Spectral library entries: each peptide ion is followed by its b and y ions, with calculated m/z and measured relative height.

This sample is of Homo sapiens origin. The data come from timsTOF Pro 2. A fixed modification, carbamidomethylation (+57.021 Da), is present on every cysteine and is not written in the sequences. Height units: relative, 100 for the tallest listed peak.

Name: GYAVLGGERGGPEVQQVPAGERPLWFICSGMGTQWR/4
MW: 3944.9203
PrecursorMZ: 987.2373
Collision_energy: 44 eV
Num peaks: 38
221.092 31 b2
292.129 100 b3
391.198 32 b4
504.282 36 b5
541.729 31 y9^2
561.303 71 b6
618.325 42 b7
622.307 66 b13^2
647.326 43 y5
671.841 36 b14^2
735.870 47 b15^2
764.845 10 y12^2
778.366 24 y6
799.900 39 b16^2
835.388 35 y7
849.434 57 b17^2
869.913 15 y14^2
903.468 43 b9
922.420 32 y8
960.490 26 b10
1017.511 23 b11
1076.514 39 y18^2
1082.451 36 y9
1125.041 56 y19^2
1174.575 20 y20^2
1195.535 7 y10
1209.630 10 b24^2
1238.604 34 y21^2
1243.607 23 b13
1302.634 29 y22^2
1302.670 24 b25^2
1342.675 38 b14
1376.204 42 b26^2
1432.746 12 b27^2
1470.734 34 b15
1512.761 26 b28^2
1598.792 15 b16
1697.861 17 b17

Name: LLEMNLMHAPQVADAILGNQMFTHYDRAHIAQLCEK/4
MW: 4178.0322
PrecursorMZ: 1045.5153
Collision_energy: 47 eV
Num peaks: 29
487.258 28 b4
549.270 39 y4
601.301 35 b5
613.327 100 y10^2
677.329 46 y5
689.354 84 b12^2
714.385 62 b6
724.873 67 b13^2
748.366 80 y6
782.387 68 b14^2
817.905 85 b15^2
845.426 43 b7
861.450 34 y7
871.426 50 y14^2
874.447 74 b16^2
930.989 74 b17^2
944.960 45 y15^2
982.485 56 b8
1010.480 59 y16^2
1016.521 80 b19^2
1053.522 76 b9
1074.509 72 y17^2
1131.531 31 y18^2
1160.042 43 y19^2
1216.583 61 y20^2
1273.126 73 y21^2
1278.633 58 b11
1366.158 56 y23^2
1401.676 52 y24^2

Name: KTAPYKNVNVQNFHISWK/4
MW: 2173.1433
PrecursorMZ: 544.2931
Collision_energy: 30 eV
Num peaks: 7
402.224 100 b7^2
420.224 32 y3
670.367 44 y5
817.436 29 y6
937.489 26 y15^2
1059.537 28 y8
1158.605 31 y9

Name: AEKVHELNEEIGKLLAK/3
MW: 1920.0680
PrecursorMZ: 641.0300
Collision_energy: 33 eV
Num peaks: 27
331.234 39 y3
428.250 43 b4
444.318 44 y4
461.243 60 b8^2
500.806 54 y9^2
525.764 37 b9^2
565.309 53 b5
572.413 49 y5
590.286 54 b10^2
629.434 37 y6
646.828 51 b11^2
678.890 30 y12^2
694.352 38 b6
742.519 52 y7
747.420 54 y13^2
795.928 100 b14^2
796.954 44 y14^2
807.436 38 b7
871.561 40 y8
887.989 35 b16^2
921.479 35 b8
1000.604 28 y9
1050.521 21 b9
1114.647 30 y10
1179.564 22 b10
1292.648 37 b11
1356.773 15 y12

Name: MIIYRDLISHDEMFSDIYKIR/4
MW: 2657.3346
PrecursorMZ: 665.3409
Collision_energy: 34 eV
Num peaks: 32
245.132 74 b2
288.203 27 y2
346.726 40 y5^2
396.707 34 b6^2
404.240 28 y6^2
416.298 53 y3
447.756 10 y7^2
521.279 45 b4
521.290 38 y8^2
553.307 24 b9^2
579.361 100 y4
586.810 30 y9^2
621.837 38 b10^2
677.380 30 b5
679.350 4 b11^2
692.445 44 y5
708.845 34 y11^2
743.872 37 b12^2
792.407 4 b6
807.472 30 y6
809.392 78 b13^2
820.891 80 y13^2
877.433 28 y14^2
894.504 34 y7
905.491 20 b7
983.956 46 b16^2
1018.575 36 b8
1040.498 39 b17^2
1041.573 8 y8
1105.607 30 b9
1242.666 5 b10
1301.656 8 y10

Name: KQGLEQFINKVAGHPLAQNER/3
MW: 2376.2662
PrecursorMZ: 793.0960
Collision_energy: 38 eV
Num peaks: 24
482.752 82 y8^2
556.309 40 b5
593.833 100 b10^2
617.300 31 y5
643.367 60 b11^2
717.384 63 y13^2
730.384 13 y6
773.926 45 y14^2
775.926 62 b14^2
824.452 54 b15^2
827.437 71 y7
911.490 54 y16^2
916.513 23 b17^2
944.520 38 b8
964.496 15 y8
976.011 52 y17^2
1021.517 7 y9
1032.553 50 y18^2
1061.064 72 y19^2
1092.554 35 y10
1125.093 43 y20^2
1186.658 16 b10
1191.623 38 y11
1319.718 37 y12

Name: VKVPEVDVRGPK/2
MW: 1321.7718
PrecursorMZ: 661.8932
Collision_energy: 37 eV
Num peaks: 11
228.171 40 b2
327.239 20 b3
553.334 7 b5
556.357 37 y5
652.403 12 b6
671.383 27 y6
767.430 27 b7
770.452 5 y7
899.495 14 y8
996.547 100 y9
1095.616 21 y10

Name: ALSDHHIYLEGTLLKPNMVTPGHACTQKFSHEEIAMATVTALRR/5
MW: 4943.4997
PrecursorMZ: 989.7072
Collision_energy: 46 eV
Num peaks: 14
661.305 48 b6
669.328 100 b12^2
725.870 73 b13^2
774.389 65 b7
916.478 59 y16^2
937.453 68 b8
980.525 47 y17^2
1044.555 41 y18^2
1050.537 68 b9
1095.078 49 y19^2
1236.601 7 b11
1337.648 30 b12
1356.179 57 y24^2
1563.817 31 b14

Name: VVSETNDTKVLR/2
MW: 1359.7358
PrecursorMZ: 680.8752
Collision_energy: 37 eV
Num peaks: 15
286.176 67 b3
288.203 41 y2
387.271 43 y3
516.266 69 b5
616.414 99 y5
731.441 100 y6
745.336 63 b7
845.484 43 y7
846.384 15 b8
946.532 58 y8
1073.547 42 b10
1075.574 38 y9
1162.606 42 y10
1186.631 61 b11
1261.675 39 y11

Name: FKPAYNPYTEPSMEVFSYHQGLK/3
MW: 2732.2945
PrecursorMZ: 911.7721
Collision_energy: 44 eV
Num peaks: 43
276.171 29 b2
317.218 41 y3
373.203 78 y6^2
444.261 26 b4
445.277 61 y4
490.253 94 y8^2
539.788 41 y9^2
541.769 48 b9^2
582.336 41 y5
606.290 39 b10^2
607.324 38 b5
654.817 41 b11^2
669.829 28 y11^2
698.333 55 b12^2
721.367 40 b6
745.399 24 y6
761.872 30 y13^2
763.853 39 b13^2
818.420 57 b7
826.393 29 y14^2
828.374 34 b14^2
832.431 61 y7
876.917 36 y15^2
877.908 29 b15^2
951.443 14 b16^2
958.448 58 y16^2
979.500 100 y8
981.483 21 b8
1006.975 52 y17^2
1063.996 60 y18^2
1078.568 33 y9
1082.531 12 b9
1145.528 56 y19^2
1181.046 28 y20^2
1207.611 65 y10
1209.049 42 b20^2
1211.573 41 b10
1229.573 62 y21^2
1338.651 20 y11
1395.658 20 b12
1425.683 11 y12
1522.736 28 y13
1655.741 24 b14

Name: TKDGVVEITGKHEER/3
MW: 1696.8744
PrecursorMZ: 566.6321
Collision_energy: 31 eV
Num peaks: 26
230.150 33 b2
285.635 5 y4^2
304.162 45 y2
345.177 49 b3
428.717 52 y7^2
433.204 63 y3
472.258 26 b9^2
485.259 63 y8^2
501.267 43 b5
570.263 38 y4
599.315 46 y10^2
600.335 64 b6
648.849 80 y11^2
677.360 37 y12^2
697.867 32 b13^2
698.358 43 y5
729.378 22 b7
734.873 87 y13^2
755.379 48 y6
842.462 27 b8
856.427 100 y7
969.511 44 y8
1000.531 15 b10
1098.554 30 y9
1128.626 39 b11
1197.622 40 y10